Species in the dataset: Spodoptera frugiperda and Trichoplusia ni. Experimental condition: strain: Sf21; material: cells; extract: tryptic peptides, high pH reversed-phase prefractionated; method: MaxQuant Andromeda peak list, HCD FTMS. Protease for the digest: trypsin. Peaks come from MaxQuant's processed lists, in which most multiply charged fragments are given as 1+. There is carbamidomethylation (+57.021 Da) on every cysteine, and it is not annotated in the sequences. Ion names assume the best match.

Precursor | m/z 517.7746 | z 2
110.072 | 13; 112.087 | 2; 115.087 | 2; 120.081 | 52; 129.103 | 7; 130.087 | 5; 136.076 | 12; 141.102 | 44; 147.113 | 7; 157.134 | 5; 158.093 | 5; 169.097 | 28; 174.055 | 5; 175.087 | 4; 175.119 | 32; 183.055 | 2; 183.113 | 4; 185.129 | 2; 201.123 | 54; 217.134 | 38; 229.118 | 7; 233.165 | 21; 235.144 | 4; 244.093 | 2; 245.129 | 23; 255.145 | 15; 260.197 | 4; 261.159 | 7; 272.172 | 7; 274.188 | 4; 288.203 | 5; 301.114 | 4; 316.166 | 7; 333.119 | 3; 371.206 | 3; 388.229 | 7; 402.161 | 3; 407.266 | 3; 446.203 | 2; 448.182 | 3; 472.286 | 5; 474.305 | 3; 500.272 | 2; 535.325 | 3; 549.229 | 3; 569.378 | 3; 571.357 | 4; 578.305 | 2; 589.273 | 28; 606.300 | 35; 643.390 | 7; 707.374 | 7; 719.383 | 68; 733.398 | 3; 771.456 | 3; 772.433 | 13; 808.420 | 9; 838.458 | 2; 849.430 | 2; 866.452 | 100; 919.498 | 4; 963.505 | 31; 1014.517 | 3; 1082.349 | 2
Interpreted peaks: imm R-NH3 112.087 | imm F 120.081 | a2 141.102 | y1-NH3 158.093 | b2 169.097 | y1 175.119 | int PF-CO 217.134 | int FI-CO 233.165 | int PF 245.129 | int FI 261.159 | y2 274.188 | b3 316.166 | int W(diox)N 333.119 | y3-NH3 371.206 | y3 388.229 | int IW(diox)N 446.203 | y4-NH3 589.273 | y4 606.300 | y5 719.383 | y6-NH3 849.430 | y6 866.452 | y7 963.505
Leading candidate: APFIW(diox)NVR
Match probability: 0.90
Alternatives: none
Elemental formula: C49H71N13O12
Precursor error: +0.1 ppm
Matched intensity: 68%
Bonds covered: 7 of 7
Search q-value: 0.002
Neutral mass: 1033.535 Da
Order not fixed by the main ion series: none